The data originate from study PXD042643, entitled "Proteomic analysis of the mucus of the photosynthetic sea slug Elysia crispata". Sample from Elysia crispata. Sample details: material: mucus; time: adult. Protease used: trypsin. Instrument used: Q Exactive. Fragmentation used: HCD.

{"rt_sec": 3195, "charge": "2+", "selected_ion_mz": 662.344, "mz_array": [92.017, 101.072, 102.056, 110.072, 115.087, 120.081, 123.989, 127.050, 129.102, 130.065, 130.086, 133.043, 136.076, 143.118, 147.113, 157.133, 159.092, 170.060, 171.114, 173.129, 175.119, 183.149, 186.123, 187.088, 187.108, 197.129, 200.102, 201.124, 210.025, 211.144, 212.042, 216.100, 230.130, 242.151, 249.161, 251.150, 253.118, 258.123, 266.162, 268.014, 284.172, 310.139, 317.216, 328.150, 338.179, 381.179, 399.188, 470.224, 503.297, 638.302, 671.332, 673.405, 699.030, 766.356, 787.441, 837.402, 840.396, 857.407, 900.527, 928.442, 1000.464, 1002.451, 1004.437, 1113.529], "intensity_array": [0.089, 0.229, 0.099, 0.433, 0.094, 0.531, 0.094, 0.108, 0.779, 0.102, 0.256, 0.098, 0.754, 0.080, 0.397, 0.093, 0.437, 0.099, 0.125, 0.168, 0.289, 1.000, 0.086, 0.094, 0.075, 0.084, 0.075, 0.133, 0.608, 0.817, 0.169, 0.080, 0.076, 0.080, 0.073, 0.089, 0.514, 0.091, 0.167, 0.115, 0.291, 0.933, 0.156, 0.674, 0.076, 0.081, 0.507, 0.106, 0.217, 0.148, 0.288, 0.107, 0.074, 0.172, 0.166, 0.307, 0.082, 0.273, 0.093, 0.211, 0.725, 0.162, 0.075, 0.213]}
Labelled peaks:
* 175.119 = y1
* 338.179 = y2
* 638.302 = y4
* 766.356 = y5
* 837.402 = y6
* 1000.464 = y7
* 1113.529 = y8
* 211.144 = b2
* 183.149 = a2
* 101.072 = imm(Q)
* 136.076 = imm(Y)
* 159.092 = imm(W)
Possible sequences: {"LPIYAQWNYR": "near certain, 99%"}
Formula: C64H90N16O15; Source protein: Uncharacterized protein (RRG08_002380, A0AAE1EA41); Location: 286-295; Organism: Elysia crispata; Measured neutral mass: 1322.673 Da; Order not fixed by the main ion series: L1-P2, W7-N8